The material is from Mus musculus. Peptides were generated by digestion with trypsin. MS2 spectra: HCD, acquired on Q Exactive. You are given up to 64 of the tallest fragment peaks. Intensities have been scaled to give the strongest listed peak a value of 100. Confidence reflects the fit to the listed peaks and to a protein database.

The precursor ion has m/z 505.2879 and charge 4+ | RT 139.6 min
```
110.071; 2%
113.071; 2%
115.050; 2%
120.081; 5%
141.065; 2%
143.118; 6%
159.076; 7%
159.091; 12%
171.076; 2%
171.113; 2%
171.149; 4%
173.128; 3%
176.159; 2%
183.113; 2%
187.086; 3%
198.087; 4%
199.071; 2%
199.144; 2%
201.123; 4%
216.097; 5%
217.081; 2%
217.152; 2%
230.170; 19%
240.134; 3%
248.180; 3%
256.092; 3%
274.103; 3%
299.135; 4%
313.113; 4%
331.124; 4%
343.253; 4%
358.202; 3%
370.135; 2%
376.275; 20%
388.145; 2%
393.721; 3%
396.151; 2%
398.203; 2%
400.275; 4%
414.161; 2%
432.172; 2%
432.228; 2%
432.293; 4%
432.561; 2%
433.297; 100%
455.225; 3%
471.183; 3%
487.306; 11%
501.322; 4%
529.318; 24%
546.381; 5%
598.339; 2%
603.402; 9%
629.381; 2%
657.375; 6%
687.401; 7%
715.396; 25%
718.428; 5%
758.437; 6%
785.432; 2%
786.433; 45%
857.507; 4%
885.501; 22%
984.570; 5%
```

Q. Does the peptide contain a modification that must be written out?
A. The answer is yes: a TMT 6/10/11-plex tag on the N-terminus and a TMT 6/10/11-plex tag on K16.

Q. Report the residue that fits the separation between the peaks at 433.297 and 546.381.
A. They sit 113.084 apart, and that matches leucine or isoleucine (L/I) (residue mass 113.084).

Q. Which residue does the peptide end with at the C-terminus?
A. The residue is lysine (K).

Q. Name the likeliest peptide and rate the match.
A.
1) (tmt)-LGEWAVVTGGTDGIGK(tmt) (confident)

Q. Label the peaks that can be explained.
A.
y1: 376.275
y2: 433.297
y2²⁺: 217.152
y3: 546.381
y4: 603.402
y5: 718.428
b1: 343.253
b2: 400.275
b3: 529.318
b4: 715.396
b5: 786.433
b6: 885.501
b7: 984.570
a3: 501.322
a4: 687.401
a5: 758.437
a6: 857.507
int. GG: 115.050
int. TG-H2O: 141.065
int. AV-CO: 143.118
int. TG: 159.076
int. AV: 171.113
int. VV-CO: 171.149
int. VT-CO: 173.128
int. VT-H2O: 183.113
int. TGG-H2O: 198.087
int. TD-H2O: 199.071
int. VV: 199.144
int. VT: 201.123
int. TGG: 216.097
int. TD: 217.081
int. GTD-H2O: 256.092
int. GTD: 274.103
int. GGTD: 331.124
imm(W): 159.091
cleaved tag: 230.170